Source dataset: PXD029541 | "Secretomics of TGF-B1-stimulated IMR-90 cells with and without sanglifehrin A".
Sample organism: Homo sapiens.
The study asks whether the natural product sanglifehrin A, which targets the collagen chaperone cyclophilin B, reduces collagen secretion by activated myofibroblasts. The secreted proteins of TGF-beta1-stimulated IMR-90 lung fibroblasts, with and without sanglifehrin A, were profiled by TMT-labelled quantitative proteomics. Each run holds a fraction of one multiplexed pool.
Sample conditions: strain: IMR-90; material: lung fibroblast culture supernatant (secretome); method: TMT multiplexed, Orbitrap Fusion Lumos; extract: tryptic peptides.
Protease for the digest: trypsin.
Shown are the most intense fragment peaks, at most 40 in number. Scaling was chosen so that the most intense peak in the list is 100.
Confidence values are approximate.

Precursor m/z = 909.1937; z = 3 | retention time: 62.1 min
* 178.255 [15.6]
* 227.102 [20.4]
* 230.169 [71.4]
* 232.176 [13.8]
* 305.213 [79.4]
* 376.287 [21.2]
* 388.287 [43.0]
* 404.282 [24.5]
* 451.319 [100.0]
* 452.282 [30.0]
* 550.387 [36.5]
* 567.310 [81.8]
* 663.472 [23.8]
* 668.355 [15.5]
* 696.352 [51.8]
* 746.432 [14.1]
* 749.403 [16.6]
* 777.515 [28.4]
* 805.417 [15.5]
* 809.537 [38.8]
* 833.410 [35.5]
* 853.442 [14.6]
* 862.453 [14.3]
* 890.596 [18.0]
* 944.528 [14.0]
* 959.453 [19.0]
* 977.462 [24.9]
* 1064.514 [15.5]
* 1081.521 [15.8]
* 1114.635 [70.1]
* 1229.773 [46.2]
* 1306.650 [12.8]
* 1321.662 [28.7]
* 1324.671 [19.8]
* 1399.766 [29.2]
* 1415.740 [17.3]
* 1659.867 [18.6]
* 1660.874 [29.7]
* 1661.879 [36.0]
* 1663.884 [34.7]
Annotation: none
Best match: no confident match
Precursor neutral mass: 2724.559 Da